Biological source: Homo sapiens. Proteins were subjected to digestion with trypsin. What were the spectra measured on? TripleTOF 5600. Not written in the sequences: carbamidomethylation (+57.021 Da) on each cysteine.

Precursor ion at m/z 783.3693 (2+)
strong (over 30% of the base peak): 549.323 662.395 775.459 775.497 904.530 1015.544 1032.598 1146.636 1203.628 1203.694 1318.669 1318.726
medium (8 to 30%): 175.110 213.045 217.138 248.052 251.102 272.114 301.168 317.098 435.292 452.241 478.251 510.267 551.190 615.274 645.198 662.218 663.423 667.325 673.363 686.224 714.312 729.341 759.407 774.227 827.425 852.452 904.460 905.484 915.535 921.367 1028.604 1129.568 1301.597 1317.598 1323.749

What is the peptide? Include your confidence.
SCDGNQELLNFLR (secure)

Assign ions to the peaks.
y4 549.323
y5 662.395
y6 775.497
y7 904.530
y8 1032.598
y9 1146.636
y10 1203.628
y11 1318.669
b6 662.218
y8-17 1015.544
b6-17 645.198
b7-17 774.227

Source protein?
Tyrosine-protein kinase BAZ1B (BAZ1B, Q9UIG0), residues 1044 to 1056.

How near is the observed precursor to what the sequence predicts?
Referenced to the computed m/z of 783.3725, the error is -4.0 ppm.

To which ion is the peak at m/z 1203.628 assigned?
That peak, m/z 1203.628, is y10: the last 10 residues (GNQELLNFLR), charge 1+.

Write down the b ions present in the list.
b6.